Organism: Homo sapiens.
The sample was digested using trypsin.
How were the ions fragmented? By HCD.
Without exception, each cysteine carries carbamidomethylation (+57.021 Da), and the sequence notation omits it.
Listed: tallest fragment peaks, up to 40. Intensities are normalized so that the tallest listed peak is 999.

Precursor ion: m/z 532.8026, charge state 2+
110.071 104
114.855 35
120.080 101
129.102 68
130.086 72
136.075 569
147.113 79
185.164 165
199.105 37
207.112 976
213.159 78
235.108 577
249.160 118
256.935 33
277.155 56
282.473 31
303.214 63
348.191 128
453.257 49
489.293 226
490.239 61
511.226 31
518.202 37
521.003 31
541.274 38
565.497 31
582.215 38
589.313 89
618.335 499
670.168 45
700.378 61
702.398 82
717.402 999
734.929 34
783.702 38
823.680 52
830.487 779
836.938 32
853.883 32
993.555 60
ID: AYIVEWRK
P(correct): 99%
Mods: none
Elemental formula: C51H77N13O12
From protein: Cullin-5 (CUL5, Q93034)
Location: 92-99
Measured neutral mass: 1063.591 Da
Order not shown by the fragments: none
Fragment ions: y1-18 (129.10), y1-17 (130.09), immonium Y (136.08), y1 (147.11), internal IV-28 (185.16), a2 (207.11), internal IV (213.16), b2 (235.11), internal YI-28 (249.16), internal YI (277.16), y2 (303.21), b3 (348.19), y3 (489.29), y4 (618.34), y5-17 (700.38), y5 (717.40), y6 (830.49), y7 (993.56)